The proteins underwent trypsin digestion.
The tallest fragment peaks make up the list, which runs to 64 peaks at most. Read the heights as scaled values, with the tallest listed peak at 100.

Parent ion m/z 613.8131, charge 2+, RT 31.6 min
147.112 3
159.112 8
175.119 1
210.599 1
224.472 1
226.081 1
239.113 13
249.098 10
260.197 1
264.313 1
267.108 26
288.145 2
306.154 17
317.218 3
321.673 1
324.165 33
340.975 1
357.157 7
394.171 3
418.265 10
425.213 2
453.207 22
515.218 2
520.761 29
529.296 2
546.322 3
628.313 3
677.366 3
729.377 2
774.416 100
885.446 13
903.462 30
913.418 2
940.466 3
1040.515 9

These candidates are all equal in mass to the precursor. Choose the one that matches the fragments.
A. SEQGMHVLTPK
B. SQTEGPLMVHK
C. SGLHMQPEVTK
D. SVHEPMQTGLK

The peptide is SVHEPMQTGLK (D). b and y ions matched: 1 for A, 1 for B, 1 for C and 12 for D.

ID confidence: firm
Identified fragments:
y(1) 147.11
y(2) 260.20
y(3) 317.22
y(4) 418.27
y(5) 546.32
y(6) 677.37
y(7) 774.42
y(8) 903.46
y(9) 1040.52
y(9) 2+ 520.76
b(3) 324.17
b(4) 453.21
y(5)-NH3 529.30
y(8)-H2O 885.45
b(3)-H2O 306.15
a(2) 159.11
a(4) 425.21
int(HE-CO) 239.11
int(HE-H2O) 249.10
int(HE) 267.11
int(PMQ) 357.16
int(PMQTGL) 628.31